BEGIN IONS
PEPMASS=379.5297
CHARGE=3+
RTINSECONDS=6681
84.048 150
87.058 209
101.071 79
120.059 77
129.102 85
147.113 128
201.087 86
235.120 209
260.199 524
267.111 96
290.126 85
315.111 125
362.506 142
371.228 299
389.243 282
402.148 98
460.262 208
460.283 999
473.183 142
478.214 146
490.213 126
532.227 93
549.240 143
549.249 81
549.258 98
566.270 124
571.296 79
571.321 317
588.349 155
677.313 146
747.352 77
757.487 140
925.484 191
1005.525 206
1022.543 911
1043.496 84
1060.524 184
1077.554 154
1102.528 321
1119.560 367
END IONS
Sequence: NPHEAQAELK 99%
PTMs: none
Molecular formula: C48H77N15O17
Calculated monoisotopic mass: 1135.5622 Da
Mass error: +4.5 ppm
Intensity explained: 64%
Cleavages seen: 8 of 9
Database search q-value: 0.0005
Neutral mass: 1135.567 Da
Order not shown by the fragments: H3-E4
Fragment assignments: 460.283 y4, 1022.543 y9, 260.199 y2, 371.228 y3-H2O, 389.243 y3, 87.058 a1, 235.120 PH internal, 1005.525 y9-NH3, 925.484 y8, 588.349 y5, 84.048 immonium E-H2O, 478.214 b4, 677.313 b6, 549.240 b5, 147.113 y1, 267.111 HE internal, 532.227 b5-NH3, 201.087 EA internal, 129.102 y1-H2O, 101.071 immonium Q, 571.296 y5-NH3

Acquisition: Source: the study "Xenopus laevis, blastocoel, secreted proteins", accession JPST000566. organism=Xenopus laevis. Proteome analysis of blastocoel fluid from Xenopus laevis embryos to identify secreted proteins, using sensitive nanoLC-MS/MS with miniaturized spray columns. Proteins were proteolysed with trypsin.